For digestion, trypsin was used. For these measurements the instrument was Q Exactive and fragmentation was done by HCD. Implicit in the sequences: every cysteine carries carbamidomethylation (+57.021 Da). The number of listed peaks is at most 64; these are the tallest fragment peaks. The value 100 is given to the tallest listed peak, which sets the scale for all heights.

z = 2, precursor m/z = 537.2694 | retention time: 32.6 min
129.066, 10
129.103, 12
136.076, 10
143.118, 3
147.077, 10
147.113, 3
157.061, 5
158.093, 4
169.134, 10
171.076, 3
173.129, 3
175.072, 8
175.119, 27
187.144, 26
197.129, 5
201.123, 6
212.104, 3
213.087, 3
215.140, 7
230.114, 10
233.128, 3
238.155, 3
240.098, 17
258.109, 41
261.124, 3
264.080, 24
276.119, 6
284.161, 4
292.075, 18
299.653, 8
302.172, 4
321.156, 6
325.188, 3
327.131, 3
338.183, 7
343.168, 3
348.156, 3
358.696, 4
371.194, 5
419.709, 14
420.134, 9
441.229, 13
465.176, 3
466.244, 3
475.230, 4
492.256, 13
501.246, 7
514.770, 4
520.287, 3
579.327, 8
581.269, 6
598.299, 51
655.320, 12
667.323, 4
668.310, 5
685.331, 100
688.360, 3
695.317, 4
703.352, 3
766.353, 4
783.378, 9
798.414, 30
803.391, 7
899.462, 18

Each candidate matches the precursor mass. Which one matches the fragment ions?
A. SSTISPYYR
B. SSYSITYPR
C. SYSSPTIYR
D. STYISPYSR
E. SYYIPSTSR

A fits best. Matched fragment ions of the b and y series: 11 for A, 4 for B, 3 for C, 1 for D and 1 for E.

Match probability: 0.99
Marked peaks:
y1 175.12
y2 338.18
y3 501.25
y4 598.30
y4++ 299.65
y5 685.33
y5++ 343.17
y6 798.41
y7 899.46
b2 175.07
b3 276.12
y1-NH3 158.09
y2-NH3 321.16
y4-NH3 581.27
y5-H2O 667.32
y5-NH3 668.31
y7-H2O++ 441.23
b2-H2O 157.06
b3-H2O 258.11
b4-H2O 371.19
a2 147.08
int IS-CO 173.13
int TI-CO 187.14
int TI-H2O 197.13
int IS 201.12
int TI 215.14
int PY-CO 233.13
int PY 261.12
int STI-H2O 284.16
int STI 302.17
int SPY 348.16
Imm-Y 136.08